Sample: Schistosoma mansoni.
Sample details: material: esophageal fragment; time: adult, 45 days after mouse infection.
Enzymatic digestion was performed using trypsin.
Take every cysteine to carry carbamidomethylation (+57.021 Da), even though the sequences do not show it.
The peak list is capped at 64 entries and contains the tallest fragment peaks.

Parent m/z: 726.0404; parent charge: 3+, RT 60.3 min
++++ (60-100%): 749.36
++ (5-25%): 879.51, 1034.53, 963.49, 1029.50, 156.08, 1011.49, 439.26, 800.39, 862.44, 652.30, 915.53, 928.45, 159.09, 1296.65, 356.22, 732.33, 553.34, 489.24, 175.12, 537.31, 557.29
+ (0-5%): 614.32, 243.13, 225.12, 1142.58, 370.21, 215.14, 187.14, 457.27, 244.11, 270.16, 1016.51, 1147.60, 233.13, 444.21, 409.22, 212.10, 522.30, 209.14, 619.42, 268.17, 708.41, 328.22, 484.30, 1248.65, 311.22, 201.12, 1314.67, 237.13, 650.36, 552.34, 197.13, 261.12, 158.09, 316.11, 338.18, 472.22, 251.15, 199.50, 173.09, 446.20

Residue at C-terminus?
Residue: arginine (R).

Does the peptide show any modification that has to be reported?
Negative.

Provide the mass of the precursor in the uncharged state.
2175.099 Da, found by subtracting 1.00728 from the m/z and multiplying the difference by 3.

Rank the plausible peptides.
KAEDIGWQTLATLPYGQER [confident, 99%]

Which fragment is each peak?
- y1-NH3, 158.09
- imm. W, 159.09
- internal AT, 173.09
- y1, 175.12
- internal TL-CO, 187.14
- internal TL-H2O, 197.13
- internal TL, 215.14
- internal PY-CO, 233.13
- internal GW, 244.11
- internal PY, 261.12
- internal AED, 316.11
- b4, 444.21
- internal PYGQ, 446.20
- y4-NH3, 472.22
- y4, 489.24
- b5, 557.29
- b6, 614.32
- y5, 652.30
- y6-NH3, 732.33
- y6, 749.36
- b7, 800.39
- y7, 862.44
- b8, 928.45
- y8, 963.49
- b9-H2O, 1011.49
- y9-H2O, 1016.51
- b9, 1029.50
- y9, 1034.53
- b10, 1142.58
- y10, 1147.60
- y11, 1248.65
- b12-H2O, 1296.65
- b12, 1314.67